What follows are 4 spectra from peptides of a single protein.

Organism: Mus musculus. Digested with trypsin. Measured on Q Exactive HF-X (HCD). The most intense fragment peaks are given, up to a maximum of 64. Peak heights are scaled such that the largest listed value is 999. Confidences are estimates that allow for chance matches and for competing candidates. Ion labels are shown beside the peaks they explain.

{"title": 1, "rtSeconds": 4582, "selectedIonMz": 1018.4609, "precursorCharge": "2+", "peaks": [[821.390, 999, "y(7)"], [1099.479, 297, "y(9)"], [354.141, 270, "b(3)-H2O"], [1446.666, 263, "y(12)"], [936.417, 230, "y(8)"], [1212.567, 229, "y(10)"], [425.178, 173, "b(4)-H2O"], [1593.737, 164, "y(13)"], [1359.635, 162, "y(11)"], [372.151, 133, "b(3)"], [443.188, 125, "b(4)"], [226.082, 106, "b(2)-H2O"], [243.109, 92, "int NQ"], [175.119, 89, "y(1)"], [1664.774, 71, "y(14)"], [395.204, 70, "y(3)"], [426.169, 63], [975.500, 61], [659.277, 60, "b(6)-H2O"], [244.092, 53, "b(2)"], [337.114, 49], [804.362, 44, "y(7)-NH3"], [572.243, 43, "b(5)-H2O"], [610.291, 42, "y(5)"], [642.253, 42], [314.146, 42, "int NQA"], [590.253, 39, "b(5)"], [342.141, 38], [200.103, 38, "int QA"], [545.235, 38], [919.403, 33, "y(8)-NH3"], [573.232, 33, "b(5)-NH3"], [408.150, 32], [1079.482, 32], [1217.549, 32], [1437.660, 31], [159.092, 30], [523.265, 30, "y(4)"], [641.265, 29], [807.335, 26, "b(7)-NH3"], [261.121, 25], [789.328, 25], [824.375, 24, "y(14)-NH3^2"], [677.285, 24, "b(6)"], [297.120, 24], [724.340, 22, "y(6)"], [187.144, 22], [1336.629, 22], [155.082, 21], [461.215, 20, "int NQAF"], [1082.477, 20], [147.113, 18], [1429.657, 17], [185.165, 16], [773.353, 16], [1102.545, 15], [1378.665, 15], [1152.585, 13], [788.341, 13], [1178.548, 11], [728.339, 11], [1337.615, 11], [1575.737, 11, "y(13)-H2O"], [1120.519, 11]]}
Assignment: ENQAFSFLYDPNSQGYR, probability 99%

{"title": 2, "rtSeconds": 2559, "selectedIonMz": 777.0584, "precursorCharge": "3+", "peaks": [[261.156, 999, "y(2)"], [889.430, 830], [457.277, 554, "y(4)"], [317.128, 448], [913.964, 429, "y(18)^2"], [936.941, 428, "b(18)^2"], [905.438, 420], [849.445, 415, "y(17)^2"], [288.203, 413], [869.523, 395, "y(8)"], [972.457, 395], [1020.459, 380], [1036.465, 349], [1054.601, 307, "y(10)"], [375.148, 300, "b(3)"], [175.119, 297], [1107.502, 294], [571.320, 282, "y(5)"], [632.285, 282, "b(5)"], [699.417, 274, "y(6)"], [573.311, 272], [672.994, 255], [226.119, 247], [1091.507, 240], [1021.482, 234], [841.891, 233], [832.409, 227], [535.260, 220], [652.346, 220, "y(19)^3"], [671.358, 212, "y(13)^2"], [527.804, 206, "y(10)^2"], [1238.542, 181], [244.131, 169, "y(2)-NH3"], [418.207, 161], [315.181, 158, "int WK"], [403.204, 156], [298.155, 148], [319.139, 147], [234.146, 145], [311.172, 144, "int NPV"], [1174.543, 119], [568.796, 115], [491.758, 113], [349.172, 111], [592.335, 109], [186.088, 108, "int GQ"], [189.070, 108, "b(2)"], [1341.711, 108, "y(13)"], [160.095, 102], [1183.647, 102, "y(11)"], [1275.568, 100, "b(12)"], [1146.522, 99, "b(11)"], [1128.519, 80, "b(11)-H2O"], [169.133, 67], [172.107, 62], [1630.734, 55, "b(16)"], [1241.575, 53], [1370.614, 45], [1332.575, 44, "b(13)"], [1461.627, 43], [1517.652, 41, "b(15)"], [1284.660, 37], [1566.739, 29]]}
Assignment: MGWKEGEGLGTEGQGIKNPVNK, probability 99%
Apparently also in the isolation window: MGQM(ox)AMGGAMGINNR (2+, m/z 777.84): 175.12 is y(1) | 317.13 is b(3) | 403.20 is y(3) | 573.31 is y(5) | 832.41 is y(8) | 889.43 is y(9) | 1091.51 is y(11) | 1238.54 is y(12)

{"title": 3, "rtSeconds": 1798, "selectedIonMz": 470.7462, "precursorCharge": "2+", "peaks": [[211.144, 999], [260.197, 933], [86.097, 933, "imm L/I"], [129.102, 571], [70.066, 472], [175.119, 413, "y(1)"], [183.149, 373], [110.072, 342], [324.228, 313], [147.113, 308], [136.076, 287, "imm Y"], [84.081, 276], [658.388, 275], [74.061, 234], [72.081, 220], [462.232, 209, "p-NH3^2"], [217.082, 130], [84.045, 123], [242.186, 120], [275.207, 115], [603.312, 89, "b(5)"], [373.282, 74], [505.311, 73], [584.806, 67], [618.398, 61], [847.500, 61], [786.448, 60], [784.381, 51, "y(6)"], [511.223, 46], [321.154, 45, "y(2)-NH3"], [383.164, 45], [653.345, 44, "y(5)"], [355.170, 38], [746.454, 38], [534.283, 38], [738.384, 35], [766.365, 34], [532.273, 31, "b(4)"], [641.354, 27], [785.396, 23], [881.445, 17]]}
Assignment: RMMLAYR, probability 98%

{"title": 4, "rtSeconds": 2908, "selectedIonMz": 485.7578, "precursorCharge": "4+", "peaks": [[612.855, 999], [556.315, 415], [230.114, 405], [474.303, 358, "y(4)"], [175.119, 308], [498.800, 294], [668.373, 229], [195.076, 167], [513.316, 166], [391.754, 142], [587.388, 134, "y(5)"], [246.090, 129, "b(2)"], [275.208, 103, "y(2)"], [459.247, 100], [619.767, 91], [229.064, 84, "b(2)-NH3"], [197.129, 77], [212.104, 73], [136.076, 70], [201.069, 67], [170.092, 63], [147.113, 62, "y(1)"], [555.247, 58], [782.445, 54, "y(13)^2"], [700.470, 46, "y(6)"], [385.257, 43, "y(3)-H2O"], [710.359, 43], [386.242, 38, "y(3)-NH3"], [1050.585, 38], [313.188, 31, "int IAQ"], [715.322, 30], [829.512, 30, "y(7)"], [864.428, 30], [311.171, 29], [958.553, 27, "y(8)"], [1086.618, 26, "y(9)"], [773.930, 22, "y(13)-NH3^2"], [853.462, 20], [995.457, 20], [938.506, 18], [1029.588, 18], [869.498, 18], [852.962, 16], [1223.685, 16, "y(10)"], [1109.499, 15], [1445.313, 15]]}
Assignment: MNMNILHQEELIAQKK, probability 99%

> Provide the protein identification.
SURP and G-patch domain-containing protein 1 (Sugp1, Q8CH02).

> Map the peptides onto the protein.
MNMNILHQEELIAQKK (28-43), ENQAFSFLYDPNSQGYR (287-303), MGWKEGEGLGTEGQGIKNPVNK (571-592), RMMLAYR (623-629).

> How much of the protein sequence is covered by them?
10% coverage, from 62 of 643 residues.